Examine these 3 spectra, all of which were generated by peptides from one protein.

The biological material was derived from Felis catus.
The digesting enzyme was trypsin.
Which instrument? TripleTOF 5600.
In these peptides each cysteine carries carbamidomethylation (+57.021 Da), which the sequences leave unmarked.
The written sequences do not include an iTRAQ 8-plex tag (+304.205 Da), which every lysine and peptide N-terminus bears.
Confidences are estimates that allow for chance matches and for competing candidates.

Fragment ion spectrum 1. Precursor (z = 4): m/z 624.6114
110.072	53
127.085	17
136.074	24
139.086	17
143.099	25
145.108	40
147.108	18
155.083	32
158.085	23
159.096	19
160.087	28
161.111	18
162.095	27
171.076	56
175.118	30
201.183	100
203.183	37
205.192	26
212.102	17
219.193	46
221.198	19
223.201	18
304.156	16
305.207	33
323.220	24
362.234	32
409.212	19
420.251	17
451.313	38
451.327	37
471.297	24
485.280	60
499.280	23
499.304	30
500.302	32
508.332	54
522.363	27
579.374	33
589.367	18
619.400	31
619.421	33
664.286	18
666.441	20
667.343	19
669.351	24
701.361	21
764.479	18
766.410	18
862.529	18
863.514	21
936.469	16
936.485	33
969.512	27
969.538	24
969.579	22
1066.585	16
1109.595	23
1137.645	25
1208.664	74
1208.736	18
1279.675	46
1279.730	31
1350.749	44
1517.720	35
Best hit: QRPAPDPAAAAITGPGTPAK - 99%
Ions assigned:
110.072	53	n/a
127.085	17	n/a
136.074	24	n/a
139.086	17	n/a
143.099	25	n/a
145.108	40	n/a
147.108	18	n/a
155.083	32	n/a
158.085	23	n/a
159.096	19	n/a
160.087	28	n/a
161.111	18	n/a
162.095	27	n/a
171.076	56	n/a
175.118	30	n/a
201.183	100	n/a
203.183	37	n/a
205.192	26	n/a
212.102	17	internal GPG
219.193	46	n/a
221.198	19	n/a
223.201	18	n/a
304.156	16	n/a
305.207	33	n/a
323.220	24	n/a
362.234	32	n/a
409.212	19	n/a
420.251	17	n/a
451.313	38	y1
451.327	37	n/a
471.297	24	n/a
485.280	60	b6++
499.280	23	n/a
499.304	30	n/a
500.302	32	n/a
508.332	54	n/a
522.363	27	y2
579.374	33	n/a
589.367	18	b2
619.400	31	y3
619.421	33	n/a
664.286	18	n/a
666.441	20	n/a
667.343	19	n/a
669.351	24	n/a
701.361	21	n/a
764.479	18	n/a
766.410	18	n/a
862.529	18	n/a
863.514	21	n/a
936.469	16	n/a
936.485	33	n/a
969.512	27	n/a
969.538	24	b6
969.579	22	n/a
1066.585	16	b7
1109.595	23	n/a
1137.645	25	b8
1208.664	74	b9
1208.736	18	n/a
1279.675	46	n/a
1279.730	31	b10
1350.749	44	b11
1517.720	35	n/a

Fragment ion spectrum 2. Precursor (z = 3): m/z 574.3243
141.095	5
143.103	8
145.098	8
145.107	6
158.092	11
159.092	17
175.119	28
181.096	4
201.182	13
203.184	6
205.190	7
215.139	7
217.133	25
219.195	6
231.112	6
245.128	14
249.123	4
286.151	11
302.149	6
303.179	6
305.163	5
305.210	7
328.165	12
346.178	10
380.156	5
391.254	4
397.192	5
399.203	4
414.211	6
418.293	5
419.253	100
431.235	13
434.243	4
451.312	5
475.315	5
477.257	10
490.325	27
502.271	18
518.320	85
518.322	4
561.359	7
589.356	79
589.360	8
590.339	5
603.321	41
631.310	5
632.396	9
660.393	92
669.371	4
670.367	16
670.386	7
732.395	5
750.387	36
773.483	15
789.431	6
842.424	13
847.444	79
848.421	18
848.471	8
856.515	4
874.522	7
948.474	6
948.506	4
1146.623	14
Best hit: NVAALTPFTAQQR - 99%
Ions assigned:
141.095	5	n/a
143.103	8	n/a
145.098	8	n/a
145.107	6	n/a
158.092	11	y1-NH3
159.092	17	n/a
175.119	28	y1
181.096	4	n/a
201.182	13	n/a
203.184	6	n/a
205.190	7	n/a
215.139	7	internal LT
217.133	25	internal PF-CO
219.195	6	n/a
231.112	6	internal FT-H2O
245.128	14	internal PF
249.123	4	internal FT
286.151	11	y2-NH3
302.149	6	n/a
303.179	6	y2
305.163	5	n/a
305.210	7	intact tag
328.165	12	internal TPF-H2O
346.178	10	internal TPF
380.156	5	n/a
391.254	4	a1
397.192	5	n/a
399.203	4	n/a
414.211	6	y3-NH3
418.293	5	n/a
419.253	100	b1
431.235	13	y3
434.243	4	n/a
451.312	5	n/a
475.315	5	n/a
477.257	10	n/a
490.325	27	a2
502.271	18	y4
518.320	85	n/a
518.322	4	b2
561.359	7	a3
589.356	79	n/a
589.360	8	b3
590.339	5	n/a
603.321	41	y5
631.310	5	n/a
632.396	9	n/a
660.393	92	b4
669.371	4	n/a
670.367	16	n/a
670.386	7	n/a
732.395	5	n/a
750.387	36	y6
773.483	15	b5
789.431	6	n/a
842.424	13	n/a
847.444	79	y7
848.421	18	n/a
848.471	8	n/a
856.515	4	b6-H2O
874.522	7	b6
948.474	6	y8
948.506	4	n/a
1146.623	14	n/a

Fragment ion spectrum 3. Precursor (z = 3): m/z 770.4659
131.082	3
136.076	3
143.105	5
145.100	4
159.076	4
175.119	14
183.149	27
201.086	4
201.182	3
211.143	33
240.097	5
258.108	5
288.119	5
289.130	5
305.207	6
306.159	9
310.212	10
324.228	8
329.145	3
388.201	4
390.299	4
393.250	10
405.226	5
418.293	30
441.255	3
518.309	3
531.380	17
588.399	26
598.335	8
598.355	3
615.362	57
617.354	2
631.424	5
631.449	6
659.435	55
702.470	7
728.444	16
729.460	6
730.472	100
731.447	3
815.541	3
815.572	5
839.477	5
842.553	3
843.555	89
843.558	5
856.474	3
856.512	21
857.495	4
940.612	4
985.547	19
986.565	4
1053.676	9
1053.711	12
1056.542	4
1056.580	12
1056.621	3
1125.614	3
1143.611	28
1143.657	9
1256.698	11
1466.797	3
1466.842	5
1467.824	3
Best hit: LLGAALPLLSAEQLPLVMR - 99%
Ions assigned:
131.082	3	internal SA-CO
136.076	3	n/a
143.105	5	n/a
145.100	4	n/a
159.076	4	internal SA
175.119	14	y1
183.149	27	internal LP-CO
201.086	4	internal AE
201.182	3	n/a
211.143	33	internal LP
240.097	5	internal EQ-H2O
258.108	5	internal EQ
288.119	5	internal SAE
289.130	5	y2-NH3
305.207	6	n/a
306.159	9	y2
310.212	10	internal PLV
324.228	8	internal LPL
329.145	3	internal AEQ
388.201	4	y3-NH3
390.299	4	a1
393.250	10	n/a
405.226	5	y3
418.293	30	b1
441.255	3	internal PLVM
518.309	3	y4
531.380	17	b2
588.399	26	b3
598.335	8	y5-NH3
598.355	3	n/a
615.362	57	y5
617.354	2	n/a
631.424	5	n/a
631.449	6	n/a
659.435	55	b4
702.470	7	n/a
728.444	16	y6
729.460	6	n/a
730.472	100	b5
731.447	3	n/a
815.541	3	n/a
815.572	5	n/a
839.477	5	y7-NH3
842.553	3	n/a
843.555	89	n/a
843.558	5	b6
856.474	3	n/a
856.512	21	y7
857.495	4	n/a
940.612	4	b7
985.547	19	y8
986.565	4	n/a
1053.676	9	n/a
1053.711	12	n/a
1056.542	4	n/a
1056.580	12	y9
1056.621	3	n/a
1125.614	3	y10-H2O
1143.611	28	y10
1143.657	9	n/a
1256.698	11	y11
1466.797	3	n/a
1466.842	5	y13
1467.824	3	n/a

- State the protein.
  MYB binding protein 1a (MYBBP1A, A0ABI8AC58).

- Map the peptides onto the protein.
  LLGAALPLLSAEQLPLVMR (311-329), NVAALTPFTAQQR (561-573), QRPAPDPAAAAITGPGTPAK (1264-1283).

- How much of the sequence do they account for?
  4% of the sequence (52 out of 1365 residues).